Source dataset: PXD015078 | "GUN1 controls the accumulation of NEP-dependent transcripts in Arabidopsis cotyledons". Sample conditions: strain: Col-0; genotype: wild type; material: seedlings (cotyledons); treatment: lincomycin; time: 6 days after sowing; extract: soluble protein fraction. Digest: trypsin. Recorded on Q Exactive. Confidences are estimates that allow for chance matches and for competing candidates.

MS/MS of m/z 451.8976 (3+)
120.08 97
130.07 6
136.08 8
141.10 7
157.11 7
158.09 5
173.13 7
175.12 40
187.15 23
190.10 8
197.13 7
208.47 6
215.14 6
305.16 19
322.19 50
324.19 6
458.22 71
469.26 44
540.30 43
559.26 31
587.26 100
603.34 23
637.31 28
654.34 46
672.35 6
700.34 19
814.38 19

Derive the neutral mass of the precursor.
1352.671 Da. Working: subtract the proton mass 1.00728 from the m/z, then multiply by 3.

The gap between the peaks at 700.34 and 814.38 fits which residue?
The match is asparagine (N): gap 114.04, residue mass 114.04.

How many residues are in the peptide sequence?
A total of 10 residues.

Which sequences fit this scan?
RWDELNAFFR [0.99]

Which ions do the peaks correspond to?
- 175.12: y1
- 322.19: y2
- 469.26: y3
- 540.30: y4
- 654.34: y5
- 458.22: b3
- 587.26: b4
- 700.34: b5
- 814.38: b6
- 158.09: y1-NH3
- 305.16: y2-NH3
- 637.31: y5-NH3
- 559.26: a4
- 672.35: a5
- 120.08: F immonium

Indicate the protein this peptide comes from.
Heparanase-like protein 3 (At5g34940, Q9FZP1), residues 138 to 147; it is shared, with other genes numbering 5.

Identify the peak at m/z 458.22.
The peak at m/z 458.22 comes from b3, that is, the first 3 residues (RWD), charge 1+.

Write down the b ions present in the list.
b3, b4, b5 and b6.